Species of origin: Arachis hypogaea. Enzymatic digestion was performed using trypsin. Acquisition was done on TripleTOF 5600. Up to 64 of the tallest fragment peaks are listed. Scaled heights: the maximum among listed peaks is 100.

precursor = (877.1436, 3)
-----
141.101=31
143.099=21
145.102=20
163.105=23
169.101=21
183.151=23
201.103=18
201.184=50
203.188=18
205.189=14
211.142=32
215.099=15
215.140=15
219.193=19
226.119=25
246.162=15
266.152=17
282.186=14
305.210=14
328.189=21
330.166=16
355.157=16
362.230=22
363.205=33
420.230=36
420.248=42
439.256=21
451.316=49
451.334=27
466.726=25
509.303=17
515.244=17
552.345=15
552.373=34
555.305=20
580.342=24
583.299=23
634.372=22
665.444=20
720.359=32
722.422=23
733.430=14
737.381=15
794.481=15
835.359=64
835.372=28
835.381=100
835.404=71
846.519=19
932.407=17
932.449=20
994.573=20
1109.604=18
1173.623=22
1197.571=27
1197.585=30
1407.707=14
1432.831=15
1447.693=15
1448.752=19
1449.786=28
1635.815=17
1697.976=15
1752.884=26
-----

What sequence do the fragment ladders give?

Since the precursor at m/z 877.1436 has charge 3+, its neutral mass is 2628.409 Da.

y ions read from the C-terminal end; the starting point is water plus a proton (19.018):
y1 451.316: +432.298 = K(+304.21)
y2 552.373: +101.057 = T
y3 665.444: +113.071 = L/I
y4 794.481: +129.037 = E
y6 994.573: +200.092 = possibly A + E (order not shown)
y7 1109.604: +115.031 = D
y 1432.831: +323.227 = a gap, not read here
y 1697.976: +265.145 = a gap, not read here
Step from the last y ion to MH+: 931.44 = a gap, not read here

b series from the N-terminal end, starting value H+ (1.007):
b1 420.248: +419.241 = D with the terminal +304.21
b2 583.299: +163.051 = Y
b3 720.359: +137.060 = H
b4 835.381: +115.022 = D
b5 932.449: +97.068 = P
b 1197.585: +265.136 = possibly H + Q (order not shown)
b 1407.707: +210.122 = possibly L/I + P (order not shown)
b 1635.815: +228.108 = possibly D + L/I, or E + V, or M + P (order not shown)

Between the cleavages of b 1407.707 and y 1109.604, by the precursor mass: 113.11 = L/I

Together the steps give (itraq8)-DYHDP{265.136}{210.122}LD{200.092}ELTK(itraq8), with each open stretch written as its mass. Leu and Ile weigh the same, so both are written L.

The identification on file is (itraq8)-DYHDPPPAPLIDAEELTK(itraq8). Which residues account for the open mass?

Gap 265.136 -> PPA (265.143)
Gap 210.122 -> PL (210.137)
Gap 200.092 -> AE (200.080)
The peptide's calculated mass is 2628.390 Da.

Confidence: 99%
Fragment annotation:
- 451.316: y_1
- 552.373: y_2
- 665.444: y_3
- 794.481: y_4
- 994.573: y_6
- 1109.604: y_7
- 555.305: y_7 2+
- 1432.831: y_10
- 1697.976: y_13
- 420.248: b_1
- 583.299: b_2
- 720.359: b_3
- 835.381: b_4
- 932.449: b_5
- 466.726: b_5 2+
- 515.244: b_6 2+
- 1197.585: b_8
- 1407.707: b_10
- 1635.815: b_12
- 266.152: int PPA
- 363.205: int PPPA
- 439.256: int PLID
- 305.210: intact tag